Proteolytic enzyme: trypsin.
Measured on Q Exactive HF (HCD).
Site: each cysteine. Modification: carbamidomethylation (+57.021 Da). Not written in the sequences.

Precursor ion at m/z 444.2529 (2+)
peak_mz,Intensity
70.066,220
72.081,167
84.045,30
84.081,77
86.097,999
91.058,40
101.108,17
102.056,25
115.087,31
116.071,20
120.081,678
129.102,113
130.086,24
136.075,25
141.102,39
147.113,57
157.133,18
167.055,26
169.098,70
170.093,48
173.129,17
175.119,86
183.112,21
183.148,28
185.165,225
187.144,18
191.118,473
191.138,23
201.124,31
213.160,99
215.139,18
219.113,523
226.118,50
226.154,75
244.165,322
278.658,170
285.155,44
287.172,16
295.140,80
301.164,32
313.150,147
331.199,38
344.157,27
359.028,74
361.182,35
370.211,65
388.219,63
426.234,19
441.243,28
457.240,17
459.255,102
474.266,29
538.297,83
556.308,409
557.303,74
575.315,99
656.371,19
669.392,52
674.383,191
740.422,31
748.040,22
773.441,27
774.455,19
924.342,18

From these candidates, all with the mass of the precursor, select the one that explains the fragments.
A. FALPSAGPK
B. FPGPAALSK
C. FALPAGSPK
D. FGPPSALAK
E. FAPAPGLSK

Candidate C, FALPAGSPK. b and y ions matched to peaks: 8 for A, 2 for B, 11 for C, 2 for D and 4 for E.

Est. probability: 0.99
Peak assignments:
70.066	imm P
84.081	imm K-NH3
86.097	imm L/I
101.108	imm K
120.081	imm F
129.102	y1-H2O
130.086	y1-NH3
141.102	internal PA-CO
147.113	y1
169.098	internal PA
191.118	a2
219.113	b2
226.118	internal PAG
226.154	y2-H2O
244.165	y2
278.658	y6++
313.150	internal PAGS
331.199	y3
370.211	y4-H2O
388.219	y4
441.243	y5-H2O
459.255	y5
538.297	y6-H2O
556.308	y6
557.303	b6
669.392	y7
740.422	y8